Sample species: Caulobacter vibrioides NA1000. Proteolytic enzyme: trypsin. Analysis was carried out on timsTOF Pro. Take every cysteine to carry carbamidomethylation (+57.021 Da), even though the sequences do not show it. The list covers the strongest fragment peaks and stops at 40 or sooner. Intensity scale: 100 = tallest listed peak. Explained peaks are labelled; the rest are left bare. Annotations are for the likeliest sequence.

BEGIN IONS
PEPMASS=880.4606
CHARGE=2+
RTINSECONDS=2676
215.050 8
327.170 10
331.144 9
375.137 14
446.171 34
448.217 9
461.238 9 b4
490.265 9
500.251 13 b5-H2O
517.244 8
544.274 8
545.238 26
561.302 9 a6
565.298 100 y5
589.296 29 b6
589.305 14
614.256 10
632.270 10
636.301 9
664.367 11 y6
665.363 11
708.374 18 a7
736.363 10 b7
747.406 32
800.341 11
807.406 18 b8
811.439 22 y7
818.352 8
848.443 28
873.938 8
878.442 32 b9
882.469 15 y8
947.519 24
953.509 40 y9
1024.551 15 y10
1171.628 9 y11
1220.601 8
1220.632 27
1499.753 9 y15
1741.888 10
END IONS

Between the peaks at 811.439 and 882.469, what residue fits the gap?
gap=71.030; residue=alanine (A); residue mass=71.037

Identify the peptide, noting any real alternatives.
{"IFAEGAFAAAFVPAYSK": "99%"}